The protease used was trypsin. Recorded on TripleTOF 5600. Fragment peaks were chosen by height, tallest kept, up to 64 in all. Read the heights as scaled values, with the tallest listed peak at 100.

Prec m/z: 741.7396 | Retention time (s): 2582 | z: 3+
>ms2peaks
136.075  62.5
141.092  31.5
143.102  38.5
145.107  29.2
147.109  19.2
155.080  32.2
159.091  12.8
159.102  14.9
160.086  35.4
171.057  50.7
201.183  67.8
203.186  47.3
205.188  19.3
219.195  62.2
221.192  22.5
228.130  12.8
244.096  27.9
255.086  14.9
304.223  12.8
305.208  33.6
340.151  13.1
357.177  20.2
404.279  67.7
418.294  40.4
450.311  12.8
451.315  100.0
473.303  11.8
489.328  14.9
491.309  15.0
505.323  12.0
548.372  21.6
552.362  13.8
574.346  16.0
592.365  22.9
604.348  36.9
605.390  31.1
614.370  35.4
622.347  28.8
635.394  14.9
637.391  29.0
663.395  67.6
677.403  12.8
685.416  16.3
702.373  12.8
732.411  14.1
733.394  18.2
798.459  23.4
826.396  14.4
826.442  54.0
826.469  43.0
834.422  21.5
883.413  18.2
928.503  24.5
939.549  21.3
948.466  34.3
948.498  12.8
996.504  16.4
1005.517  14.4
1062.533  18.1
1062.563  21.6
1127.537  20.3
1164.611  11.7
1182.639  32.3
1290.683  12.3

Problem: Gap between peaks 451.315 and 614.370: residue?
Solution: Gap 163.055: tyrosine (Y), residue mass 163.063.

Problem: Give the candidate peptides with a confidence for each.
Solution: (itraq8)-VTSAYLQDIENAYK(itraq8)
Est. probability: 0.99

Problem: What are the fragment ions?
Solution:
imm. Y	136.075
int LQD	357.177
b1	404.279
y1	451.315
b2	505.323
b3-H2O	574.346
b3	592.365
y2	614.370
b4	663.395
y3	685.416
a5	798.459
b5	826.469
y5	928.503
b6	939.549
b8-H2O	1164.611
b8	1182.639